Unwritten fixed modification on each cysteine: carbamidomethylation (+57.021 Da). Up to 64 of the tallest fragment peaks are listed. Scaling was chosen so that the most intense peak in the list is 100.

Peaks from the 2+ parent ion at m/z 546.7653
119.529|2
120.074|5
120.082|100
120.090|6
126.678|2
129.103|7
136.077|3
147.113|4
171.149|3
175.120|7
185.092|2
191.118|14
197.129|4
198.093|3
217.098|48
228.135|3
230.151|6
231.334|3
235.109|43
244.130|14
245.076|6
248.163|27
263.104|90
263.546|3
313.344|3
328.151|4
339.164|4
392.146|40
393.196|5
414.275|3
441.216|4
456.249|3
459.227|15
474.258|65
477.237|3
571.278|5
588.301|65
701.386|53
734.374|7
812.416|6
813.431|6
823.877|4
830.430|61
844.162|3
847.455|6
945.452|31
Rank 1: FDEINPETK
Match confidence: 0.99
Runners-up: nothing close
Calculated mass: 1091.5135 Da
Matched intensity: 77%
Bonds covered: 7 of 8
Neutral mass: 1091.516 Da
Residues the ladder does not order: P6-E7
Identified fragments: Imm-F (120.082), y1-H2O+ (129.103), y1+ (147.113), int. IN (228.135), y2-H2O+ (230.151), a2+ (235.109), int. DE (245.076), y2+ (248.163), b2+ (263.104), int. PET (328.151), b3+ (392.146), y4-H2O+ (456.249), y4+ (474.258), y5-NH3+ (571.278), y5+ (588.301), y6+ (701.386), y7-H2O+ (812.416), y7+ (830.430), y8+ (945.452)

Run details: The sample originates from Homo sapiens. Fragmentation was carried out by HCD.